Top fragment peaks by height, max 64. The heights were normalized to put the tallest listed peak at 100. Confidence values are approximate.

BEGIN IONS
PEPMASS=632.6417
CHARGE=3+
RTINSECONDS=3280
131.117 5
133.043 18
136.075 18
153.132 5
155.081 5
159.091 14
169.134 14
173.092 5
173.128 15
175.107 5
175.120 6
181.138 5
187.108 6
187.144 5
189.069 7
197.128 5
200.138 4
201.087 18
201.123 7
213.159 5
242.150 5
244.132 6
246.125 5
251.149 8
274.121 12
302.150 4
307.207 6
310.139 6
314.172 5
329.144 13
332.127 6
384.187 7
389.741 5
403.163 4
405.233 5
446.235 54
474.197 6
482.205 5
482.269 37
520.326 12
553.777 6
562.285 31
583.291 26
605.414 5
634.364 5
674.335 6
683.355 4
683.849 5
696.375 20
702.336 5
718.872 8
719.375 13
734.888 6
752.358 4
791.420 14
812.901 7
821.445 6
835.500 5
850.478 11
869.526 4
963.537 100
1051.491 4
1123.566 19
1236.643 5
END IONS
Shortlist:
1. GDVGMAELC[Carbamidomethyl]PGLLHPSSR [99%]
Modifications: carbamidomethylation on C9
Chemical formula: C79H130N24O26S2
Precursor error: +0.2 ppm
Share of listed intensity explained: 66%
Bond coverage: 12 of 17
Protein match: Ribonuclease inhibitor (RNH1, P13489)
Residues: 240-257
Peak labels: 963.537 [y9], 446.235 [y4], 482.269 [y9++], 562.285 [y10++], 583.291 [y5], 696.375 [y6], 1123.566 [y10], 133.043 [immonium C(cam)], 201.087 [int AE], 329.144 [b4], 719.375 [y13++ 13C], 274.121 [int LC[Carbamidomethyl]], 251.149 [int LH], 718.872 [y13++], 189.069 [int GM], 812.901 [y15++], 332.127 [int MAE], 553.777 [y10-NH3++], 674.335 [y12-H2O++], 474.197 [int AELC[Carbamidomethyl]], 244.132 [a3], 175.120 [y1], 405.233 [y7++], 155.081 [int PG], 246.125 [int LC[Carbamidomethyl]-CO], 1236.643 [y11], 314.172 [int AEL], 173.092 [int AE-CO], 403.163 [int ELC[Carbamidomethyl]], 683.355 [y12++]

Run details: Origin (species): Homo sapiens. Sample conditions: run type: fraction series; material: primary fibroblasts, quiescent; genotype: mixed 1:1: Atg5 knockout and wild type with vector; method: SILAC 13C6 Arg/Lys heavy (wild type) vs light (Atg5-/-), high-pH fractionation, Q Exactive; silac mix: heavy wild type plus vector, light Atg5-/-; fraction: fraction 5. Spectra were acquired by HCD fragmentation.